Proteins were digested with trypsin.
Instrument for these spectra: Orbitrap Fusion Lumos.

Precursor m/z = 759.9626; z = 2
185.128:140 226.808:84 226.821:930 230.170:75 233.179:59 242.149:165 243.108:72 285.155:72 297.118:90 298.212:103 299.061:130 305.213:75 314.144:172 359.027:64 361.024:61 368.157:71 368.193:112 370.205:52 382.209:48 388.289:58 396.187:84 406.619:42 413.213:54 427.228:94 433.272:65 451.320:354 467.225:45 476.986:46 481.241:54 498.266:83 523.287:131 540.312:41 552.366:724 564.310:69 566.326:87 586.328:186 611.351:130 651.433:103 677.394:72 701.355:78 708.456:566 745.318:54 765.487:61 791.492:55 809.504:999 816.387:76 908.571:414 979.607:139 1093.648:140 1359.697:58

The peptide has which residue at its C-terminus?
Lysine [K].

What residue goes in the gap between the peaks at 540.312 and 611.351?
Observed 71.039, residue mass 71.037, matched to alanine (A).

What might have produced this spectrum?
1. ALIQNAVTGVTK[TMTpro]	99%

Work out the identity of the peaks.
m/z 809.504: y5
m/z 552.366: y2
m/z 708.456: y4
m/z 908.571: y6
m/z 451.320: y1
m/z 314.144: int. QNA
m/z 242.149: int. IQ
m/z 185.128: b2
m/z 1093.648: y8
m/z 979.607: y7
m/z 523.287: b5-NH3
m/z 611.351: b6
m/z 651.433: y3
m/z 298.212: b3
m/z 427.228: int. IQNA
m/z 305.213: cleaved tag
m/z 243.108: int. QN
m/z 285.155: int. NAV
m/z 791.492: y5-H2O
m/z 413.213: int. QNAV
m/z 540.312: b5

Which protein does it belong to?
Large ribosomal subunit protein uL6 (rplF, Q6MJ27), residues 71 to 82.